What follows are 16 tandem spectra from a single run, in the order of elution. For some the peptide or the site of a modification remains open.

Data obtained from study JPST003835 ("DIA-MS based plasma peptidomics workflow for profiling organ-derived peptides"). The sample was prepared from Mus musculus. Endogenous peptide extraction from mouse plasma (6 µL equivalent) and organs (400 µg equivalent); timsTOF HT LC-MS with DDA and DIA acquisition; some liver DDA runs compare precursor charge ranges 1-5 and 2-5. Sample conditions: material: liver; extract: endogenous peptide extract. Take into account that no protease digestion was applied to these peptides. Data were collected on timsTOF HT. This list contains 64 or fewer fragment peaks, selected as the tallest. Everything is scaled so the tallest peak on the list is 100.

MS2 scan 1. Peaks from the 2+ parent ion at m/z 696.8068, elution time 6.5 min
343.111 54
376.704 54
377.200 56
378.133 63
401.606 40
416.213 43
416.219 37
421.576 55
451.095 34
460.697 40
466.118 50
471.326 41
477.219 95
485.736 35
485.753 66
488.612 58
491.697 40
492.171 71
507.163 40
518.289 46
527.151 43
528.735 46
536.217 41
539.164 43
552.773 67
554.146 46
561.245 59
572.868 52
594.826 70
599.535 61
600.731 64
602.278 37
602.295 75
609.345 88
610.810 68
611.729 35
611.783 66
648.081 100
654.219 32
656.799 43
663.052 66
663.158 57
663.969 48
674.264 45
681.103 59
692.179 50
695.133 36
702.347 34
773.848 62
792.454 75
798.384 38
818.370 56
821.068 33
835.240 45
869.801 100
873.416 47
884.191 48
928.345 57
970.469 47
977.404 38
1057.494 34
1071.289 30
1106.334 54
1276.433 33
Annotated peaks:
ion	m/z
y(10)-NH3^2	477.219
y(9)	873.416
y(10)	970.469
y(4)	416.213
b(10)	977.404
y(12)-NH3^2	602.278
y(10)^2	485.736
y(7)	702.347
y(11)	1057.494
First choice: GDYSPNGSAQPGDK
Posterior probability: 90%

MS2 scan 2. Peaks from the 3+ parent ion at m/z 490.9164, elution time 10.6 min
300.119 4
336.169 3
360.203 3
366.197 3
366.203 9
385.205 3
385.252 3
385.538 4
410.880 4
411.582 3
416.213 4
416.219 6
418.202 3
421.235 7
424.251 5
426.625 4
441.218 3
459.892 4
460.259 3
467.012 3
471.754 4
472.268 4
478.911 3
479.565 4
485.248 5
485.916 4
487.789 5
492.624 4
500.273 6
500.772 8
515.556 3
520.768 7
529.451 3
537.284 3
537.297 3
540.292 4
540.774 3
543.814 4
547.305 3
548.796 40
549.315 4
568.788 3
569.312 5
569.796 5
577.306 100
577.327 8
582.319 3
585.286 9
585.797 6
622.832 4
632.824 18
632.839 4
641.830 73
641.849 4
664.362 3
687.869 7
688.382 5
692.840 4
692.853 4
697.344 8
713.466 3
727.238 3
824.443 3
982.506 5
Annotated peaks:
ion	m/z
y(11)^2	577.306
y(12)^2	641.830
y(10)^2	548.796
y(12)-H2O^2	632.824
y(7)^2	421.235
y(9)^2	500.273
precursor-NH3^3	485.248
y(9)-NH3	982.506
y(10)-NH3^2	540.292
y(8)^2	471.754
y(11)^3+i	385.538
b(3)-H2O	300.119
y(11)-NH3^2	568.788
y(11)^3	385.205
y(3)	385.252
y(7)-NH3	824.443
First choice: STEGPGTGQDRPRL
Posterior probability: 99%

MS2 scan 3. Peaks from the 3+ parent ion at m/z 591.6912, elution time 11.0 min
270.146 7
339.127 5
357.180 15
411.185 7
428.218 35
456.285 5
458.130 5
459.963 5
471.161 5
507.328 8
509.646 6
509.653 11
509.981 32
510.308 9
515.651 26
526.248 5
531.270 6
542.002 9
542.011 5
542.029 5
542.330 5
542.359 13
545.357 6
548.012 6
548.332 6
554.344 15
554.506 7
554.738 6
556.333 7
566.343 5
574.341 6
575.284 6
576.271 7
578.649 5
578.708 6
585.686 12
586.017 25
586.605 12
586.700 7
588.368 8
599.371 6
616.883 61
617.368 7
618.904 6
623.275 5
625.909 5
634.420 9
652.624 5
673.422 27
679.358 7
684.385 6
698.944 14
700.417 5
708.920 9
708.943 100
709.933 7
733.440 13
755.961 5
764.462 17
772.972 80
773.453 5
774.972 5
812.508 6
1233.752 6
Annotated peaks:
ion	m/z
y(13)^2	708.943
y(14)^2	772.972
y(11)^2	616.883
b(4)	428.218
y(12)^2	673.422
y(14)^3	515.651
precursor-NH3^3	586.017
y(14)-NH3^2	764.462
b(3)	357.180
y(6)	733.440
precursor-H2O^3	585.686
y(10)^2	588.368
b(4)-NH3	411.185
b(11)^2	556.333
b(15)^2	812.508
y(13)-NH3^2	700.417
First choice: DLQALGSKVKAQKKKM
Posterior probability: 99%

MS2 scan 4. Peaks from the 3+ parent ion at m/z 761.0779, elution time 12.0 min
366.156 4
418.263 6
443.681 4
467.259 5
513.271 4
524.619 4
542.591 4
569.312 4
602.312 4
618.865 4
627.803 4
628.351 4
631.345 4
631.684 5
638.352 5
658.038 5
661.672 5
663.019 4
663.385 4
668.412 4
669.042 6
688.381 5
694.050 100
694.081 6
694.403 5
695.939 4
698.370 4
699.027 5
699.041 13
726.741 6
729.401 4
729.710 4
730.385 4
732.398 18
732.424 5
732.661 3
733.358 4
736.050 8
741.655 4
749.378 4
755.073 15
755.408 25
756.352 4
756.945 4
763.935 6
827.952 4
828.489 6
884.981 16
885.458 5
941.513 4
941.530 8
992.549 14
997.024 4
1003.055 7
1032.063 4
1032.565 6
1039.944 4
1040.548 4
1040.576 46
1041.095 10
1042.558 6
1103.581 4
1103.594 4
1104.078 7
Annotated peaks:
ion	m/z
y(18)^3	694.050
y(18)^2	1040.576
precursor-NH3^3	755.408
y(15)^2	884.981
precursor-H2O^3	755.073
y(4)	418.263
y(18)-NH3^2+i	1032.565
b(19)^2	1103.594
y(18)-NH3^2	1032.063
y(6)	668.412
b(5)	513.271
b(7)	756.352
y(16)^2	941.513
y(14)^2	827.952
First choice: SNPTLNEYHTRAKTHLKTLG
Posterior probability: 90%

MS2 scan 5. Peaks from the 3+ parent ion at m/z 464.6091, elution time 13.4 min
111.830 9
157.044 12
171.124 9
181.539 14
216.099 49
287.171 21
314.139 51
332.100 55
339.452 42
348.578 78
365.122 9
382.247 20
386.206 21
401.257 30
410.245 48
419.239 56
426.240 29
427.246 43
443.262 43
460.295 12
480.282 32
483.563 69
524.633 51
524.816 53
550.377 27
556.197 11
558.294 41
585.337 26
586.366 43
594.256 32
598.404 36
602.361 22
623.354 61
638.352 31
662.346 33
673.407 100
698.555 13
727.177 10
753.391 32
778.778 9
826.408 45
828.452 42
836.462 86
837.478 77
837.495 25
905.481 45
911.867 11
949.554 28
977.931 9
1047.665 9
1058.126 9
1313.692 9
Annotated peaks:
ion	m/z
y(6)	673.407
y(7)	836.462
y(12)-H2O^2	623.354
y(9)^2	524.816
internal TGG	216.099
b(9)	905.481
b(5)	443.262
b(5)-NH3	426.240
y(8)	949.554
y(5)-NH3	585.337
y(5)	602.361
b(3)	287.171
internal ADKA	386.206
First choice: KTGGVLYADKALR
Posterior probability: 99%

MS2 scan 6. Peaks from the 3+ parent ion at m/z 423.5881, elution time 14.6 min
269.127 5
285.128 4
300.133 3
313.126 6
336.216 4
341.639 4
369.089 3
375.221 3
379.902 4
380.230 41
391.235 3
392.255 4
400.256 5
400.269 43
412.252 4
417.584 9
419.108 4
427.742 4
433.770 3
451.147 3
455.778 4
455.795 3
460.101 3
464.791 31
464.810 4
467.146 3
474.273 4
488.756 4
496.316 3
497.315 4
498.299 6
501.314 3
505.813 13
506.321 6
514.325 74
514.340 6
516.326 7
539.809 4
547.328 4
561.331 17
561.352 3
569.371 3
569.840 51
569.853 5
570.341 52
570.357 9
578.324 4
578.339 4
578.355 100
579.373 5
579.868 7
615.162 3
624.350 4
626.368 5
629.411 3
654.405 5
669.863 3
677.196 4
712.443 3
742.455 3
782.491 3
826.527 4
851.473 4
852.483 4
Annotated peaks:
ion	m/z
y(10)^2	578.355
y(9)^2	514.325
y(10)-NH3^2+i	570.341
y(10)-NH3^2	569.840
y(7)^2	400.269
y(8)^2	464.791
y(9)-NH3^2	505.813
precursor-H2O^3	417.584
y(6)-NH3	654.405
First choice: [Acetyl]-AQVEKRGGLLR
Posterior probability: 99%

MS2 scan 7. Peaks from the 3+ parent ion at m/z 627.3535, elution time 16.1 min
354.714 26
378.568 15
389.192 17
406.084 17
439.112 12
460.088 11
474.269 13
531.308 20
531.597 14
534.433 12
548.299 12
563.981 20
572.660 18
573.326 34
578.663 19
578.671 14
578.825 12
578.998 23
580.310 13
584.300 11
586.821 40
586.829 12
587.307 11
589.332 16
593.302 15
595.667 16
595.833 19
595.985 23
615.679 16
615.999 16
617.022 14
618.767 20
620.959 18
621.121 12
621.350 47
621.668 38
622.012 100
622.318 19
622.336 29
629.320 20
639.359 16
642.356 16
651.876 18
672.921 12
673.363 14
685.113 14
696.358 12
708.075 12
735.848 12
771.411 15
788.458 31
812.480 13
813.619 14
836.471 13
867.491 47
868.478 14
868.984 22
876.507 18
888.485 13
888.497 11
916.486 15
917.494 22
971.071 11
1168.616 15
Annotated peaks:
ion	m/z
precursor-H2O^3	621.350
b(14)^2	867.491
b(9)^2	586.821
precursor-NH3^3	621.668
b(12)^2	788.458
y(14)^2	876.507
b(10)-NH3^2	642.356
b(7)	916.486
y(7)	836.471
y(5)	580.310
y(8)-NH3^2	474.269
a(7)	888.497
First choice: QLRELFEKQKFKSAQ
Posterior probability: 99%

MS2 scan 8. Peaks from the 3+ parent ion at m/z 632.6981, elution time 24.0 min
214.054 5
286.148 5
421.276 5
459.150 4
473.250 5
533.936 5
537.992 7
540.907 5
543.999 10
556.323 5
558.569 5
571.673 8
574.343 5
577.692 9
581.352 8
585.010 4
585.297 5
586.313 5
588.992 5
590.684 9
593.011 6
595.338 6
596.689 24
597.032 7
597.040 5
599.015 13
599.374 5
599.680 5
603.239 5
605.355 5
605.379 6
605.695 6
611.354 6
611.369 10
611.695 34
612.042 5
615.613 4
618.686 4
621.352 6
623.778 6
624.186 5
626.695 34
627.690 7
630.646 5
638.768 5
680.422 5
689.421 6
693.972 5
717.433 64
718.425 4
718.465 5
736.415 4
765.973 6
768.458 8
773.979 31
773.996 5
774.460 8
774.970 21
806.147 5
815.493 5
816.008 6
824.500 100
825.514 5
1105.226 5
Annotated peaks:
ion	m/z
y(14)^2	824.500
y(12)^2	717.433
precursor-H2O^3	626.695
y(13)^2	773.979
y(15)^3	599.015
y(14)-H2O^2	815.493
y(11)-NH3^2	680.422
First choice: TM[Oxidation]TLGDIVYKRVSKRI
Posterior probability: 60%

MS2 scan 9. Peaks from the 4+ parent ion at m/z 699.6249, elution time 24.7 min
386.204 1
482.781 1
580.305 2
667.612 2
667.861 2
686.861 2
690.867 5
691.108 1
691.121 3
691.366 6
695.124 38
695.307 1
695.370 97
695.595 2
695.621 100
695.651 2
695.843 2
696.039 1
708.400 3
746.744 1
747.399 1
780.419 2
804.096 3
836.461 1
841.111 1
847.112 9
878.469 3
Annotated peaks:
ion	m/z
precursor-NH3^4+i	695.621
precursor-NH3^4	695.370
precursor-H2O^4	695.124
y(21)^3	847.112
y(6)-NH3	691.366
y(20)^3	804.096
y(6)	708.400
y(5)	580.305
y(19)^3	780.419
y(22)^4	667.612
y(22)^4+i	667.861
y(18)^3	746.744
y(7)	836.461
y(8)^2	482.781
b(3)	386.204
First choice: QKEATTEQQLRELFEKQKFKSAQ
Posterior probability: 90%

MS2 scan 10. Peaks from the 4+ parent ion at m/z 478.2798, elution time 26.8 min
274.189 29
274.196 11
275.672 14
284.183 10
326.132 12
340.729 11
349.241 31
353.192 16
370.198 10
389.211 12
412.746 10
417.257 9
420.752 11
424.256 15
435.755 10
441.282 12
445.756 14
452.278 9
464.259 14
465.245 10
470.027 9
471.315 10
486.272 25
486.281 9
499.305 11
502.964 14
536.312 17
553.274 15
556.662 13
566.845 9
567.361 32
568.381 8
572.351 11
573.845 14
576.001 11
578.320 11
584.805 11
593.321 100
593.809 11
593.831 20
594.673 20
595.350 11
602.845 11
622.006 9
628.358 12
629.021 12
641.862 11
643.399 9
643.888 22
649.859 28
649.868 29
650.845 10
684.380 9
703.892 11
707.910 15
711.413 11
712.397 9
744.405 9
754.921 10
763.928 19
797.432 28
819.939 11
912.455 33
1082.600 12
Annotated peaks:
ion	m/z
y(10)^2	593.321
y(2)	274.189
y(11)^2	649.859
y(8)^2	486.272
y(16)^3	594.673
y(3)	389.211
b(6)-NH3	595.350
b(5)	499.305
y(10)-NH3^2	584.805
b(8)^2	420.752
y(13)-NH3^2	754.921
y(6)	744.405
First choice: KGAKNILDVARQLNDVR
Posterior probability: 99%

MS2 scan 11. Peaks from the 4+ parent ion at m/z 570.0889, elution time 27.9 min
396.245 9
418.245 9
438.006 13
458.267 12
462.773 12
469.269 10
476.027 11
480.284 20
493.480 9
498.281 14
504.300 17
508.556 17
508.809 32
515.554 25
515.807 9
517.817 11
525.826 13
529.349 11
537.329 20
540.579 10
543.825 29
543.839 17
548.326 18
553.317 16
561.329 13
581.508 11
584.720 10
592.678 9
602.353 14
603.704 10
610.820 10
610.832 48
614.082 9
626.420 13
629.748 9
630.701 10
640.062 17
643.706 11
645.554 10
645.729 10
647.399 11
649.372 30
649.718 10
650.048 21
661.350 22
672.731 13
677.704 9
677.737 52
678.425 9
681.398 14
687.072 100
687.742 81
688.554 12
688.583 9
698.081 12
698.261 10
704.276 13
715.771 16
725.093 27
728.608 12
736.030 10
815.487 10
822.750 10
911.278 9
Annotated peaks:
ion	m/z
b(19)^3	687.072
b(11)^2	610.832
b(18)^3	649.372
b(12)^2	661.350
b(10)^2	553.317
internal DTLK	458.267
y(10)^2	529.349
b(16)^3	592.678
First choice: GHRVALRSDLDTLKGRVALLS
Posterior probability: 90%

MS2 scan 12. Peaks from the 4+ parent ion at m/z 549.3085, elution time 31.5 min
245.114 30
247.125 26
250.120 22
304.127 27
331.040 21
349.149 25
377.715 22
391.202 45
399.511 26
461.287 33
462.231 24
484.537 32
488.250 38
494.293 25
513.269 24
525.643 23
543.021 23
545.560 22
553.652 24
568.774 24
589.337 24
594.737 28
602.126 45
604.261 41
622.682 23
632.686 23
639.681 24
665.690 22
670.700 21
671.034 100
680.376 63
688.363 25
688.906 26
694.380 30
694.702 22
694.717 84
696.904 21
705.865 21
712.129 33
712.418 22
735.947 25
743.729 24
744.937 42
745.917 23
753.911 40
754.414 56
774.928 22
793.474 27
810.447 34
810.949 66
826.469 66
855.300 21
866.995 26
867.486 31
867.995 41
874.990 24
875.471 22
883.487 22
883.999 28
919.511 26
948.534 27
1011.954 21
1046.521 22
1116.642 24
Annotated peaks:
ion	m/z
y(13)^2+i	810.949
y(11)^2	680.376
y(12)^2+i	754.414
y(5)	604.261
y(12)^2	753.911
y(13)^2	810.447
y(2)	245.114
y(17)^3	694.380
y(15)^2	948.534
y(14)^2	866.995
b(4)	462.231
y(15)^3	632.686
y(8)	1046.521
y(16)^3	670.700
First choice: LANYILFKGKWKKPFDPE
Posterior probability: 99%

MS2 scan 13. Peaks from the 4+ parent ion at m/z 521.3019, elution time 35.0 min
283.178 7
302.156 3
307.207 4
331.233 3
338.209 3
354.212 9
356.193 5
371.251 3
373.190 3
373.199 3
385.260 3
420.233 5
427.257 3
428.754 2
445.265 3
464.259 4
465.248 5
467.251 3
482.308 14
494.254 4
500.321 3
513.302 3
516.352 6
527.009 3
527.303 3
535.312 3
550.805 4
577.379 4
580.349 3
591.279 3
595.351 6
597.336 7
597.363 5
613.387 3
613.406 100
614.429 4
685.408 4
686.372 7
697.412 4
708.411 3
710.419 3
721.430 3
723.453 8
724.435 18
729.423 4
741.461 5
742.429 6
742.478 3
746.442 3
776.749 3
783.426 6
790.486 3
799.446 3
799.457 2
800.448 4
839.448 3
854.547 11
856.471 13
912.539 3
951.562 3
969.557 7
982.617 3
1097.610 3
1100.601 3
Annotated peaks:
ion	m/z
y(6)	613.406
y(7)-NH3	724.435
internal PGKAK	482.308
y(8)	854.547
internal PGKA	354.212
internal PGK	283.178
y(5)	516.352
y(7)	741.461
internal LQN	356.193
b(10)^2	550.805
y(6)^2	307.207
b(9)^2	494.254
b(3)	302.156
b(4)	373.190
y(9)	982.617
y(3)	331.233
internal GKAK	385.260
b(10)	1100.601
First choice: MGLAMKLQNLQLQPGKAKL
Posterior probability: 99%

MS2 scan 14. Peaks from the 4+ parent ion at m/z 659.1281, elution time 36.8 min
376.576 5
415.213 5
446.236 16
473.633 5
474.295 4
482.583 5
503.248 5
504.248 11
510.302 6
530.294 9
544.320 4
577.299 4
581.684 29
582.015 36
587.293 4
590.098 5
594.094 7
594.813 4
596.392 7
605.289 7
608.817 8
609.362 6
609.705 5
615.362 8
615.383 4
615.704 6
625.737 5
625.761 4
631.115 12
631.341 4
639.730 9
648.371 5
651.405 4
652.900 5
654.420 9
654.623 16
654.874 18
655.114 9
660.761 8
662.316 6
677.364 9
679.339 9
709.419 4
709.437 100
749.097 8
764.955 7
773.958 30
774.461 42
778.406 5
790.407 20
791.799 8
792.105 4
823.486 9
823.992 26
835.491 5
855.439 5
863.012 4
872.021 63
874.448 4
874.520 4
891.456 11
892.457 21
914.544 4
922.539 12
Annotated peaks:
ion	m/z
y(12)^2	709.437
y(15)^2	872.021
y(13)^2+i	774.461
y(15)^3+i	582.015
y(13)^2	773.958
y(15)^3	581.684
b(7)	790.407
precursor-NH3^4	654.874
precursor-H2O^4	654.623
b(8)^2	446.236
y(16)^2	922.539
b(8)	891.456
b(4)	504.248
y(14)^2	823.486
y(20)^3	749.097
b(11)^2	608.817
y(21)^3	791.799
y(16)^3	615.362
y(21)^4	594.094
b(5)	605.289
y(13)-H2O^2	764.955
y(10)^2	596.392
b(6)	662.316
b(5)-H2O	587.293
a(5)	577.299
b(8)-NH3	874.448
y(15)-H2O^2	863.012
First choice: [Acetyl]-AFKDTGKTPVEPEVAIHRIRITL
Posterior probability: 99%

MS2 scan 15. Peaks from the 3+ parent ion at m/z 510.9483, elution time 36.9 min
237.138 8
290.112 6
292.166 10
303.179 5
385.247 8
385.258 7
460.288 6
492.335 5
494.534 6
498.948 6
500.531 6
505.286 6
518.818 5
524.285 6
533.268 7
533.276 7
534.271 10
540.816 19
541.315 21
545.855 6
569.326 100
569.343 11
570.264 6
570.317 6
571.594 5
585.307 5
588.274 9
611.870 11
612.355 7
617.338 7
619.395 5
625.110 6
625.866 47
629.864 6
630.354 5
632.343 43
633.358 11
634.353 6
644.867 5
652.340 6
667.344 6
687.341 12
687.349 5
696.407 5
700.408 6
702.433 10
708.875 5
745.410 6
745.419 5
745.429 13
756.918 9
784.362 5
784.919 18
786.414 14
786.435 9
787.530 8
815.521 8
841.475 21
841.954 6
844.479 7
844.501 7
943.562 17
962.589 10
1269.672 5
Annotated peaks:
ion	m/z
b(11)^2	569.326
b(12)^2	625.866
b(6)	632.343
b(10)^2+i	541.315
b(10)^2	540.816
b(9)	943.562
y(7)	786.414
b(7)	745.429
internal YK	292.166
y(5)	588.274
b(8)	844.501
y(11)^2	612.355
b(5)	533.268
b(3)-H2O	290.112
y(5)-H2O	570.264
y(6)	687.349
First choice: GSYKPVIVVHGLFD
Posterior probability: 99%

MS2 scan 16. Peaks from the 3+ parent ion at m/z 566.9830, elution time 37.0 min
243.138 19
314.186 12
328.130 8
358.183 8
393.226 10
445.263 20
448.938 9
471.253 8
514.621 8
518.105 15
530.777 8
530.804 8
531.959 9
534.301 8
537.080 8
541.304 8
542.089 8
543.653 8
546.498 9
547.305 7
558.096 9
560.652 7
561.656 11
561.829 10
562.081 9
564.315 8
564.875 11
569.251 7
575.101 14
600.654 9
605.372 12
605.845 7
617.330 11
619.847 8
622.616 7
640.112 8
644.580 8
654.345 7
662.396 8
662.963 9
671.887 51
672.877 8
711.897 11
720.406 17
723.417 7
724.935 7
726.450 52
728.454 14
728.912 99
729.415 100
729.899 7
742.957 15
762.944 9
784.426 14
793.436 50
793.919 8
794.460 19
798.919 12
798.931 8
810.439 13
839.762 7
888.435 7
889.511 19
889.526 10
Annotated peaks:
ion	m/z
y(12)^2+i	729.415
y(12)^2	728.912
y(6)	726.450
y(11)^2	671.887
y(13)^2	793.436
y(7)^2	445.263
y(7)	889.511
b(2)	243.138
y(12)-NH3^2	720.406
y(13)-H2O^2	784.426
b(7)	810.439
internal PDIKY	617.330
b(5)	569.251
First choice: LENPDIKYPLRLID
Posterior probability: 90%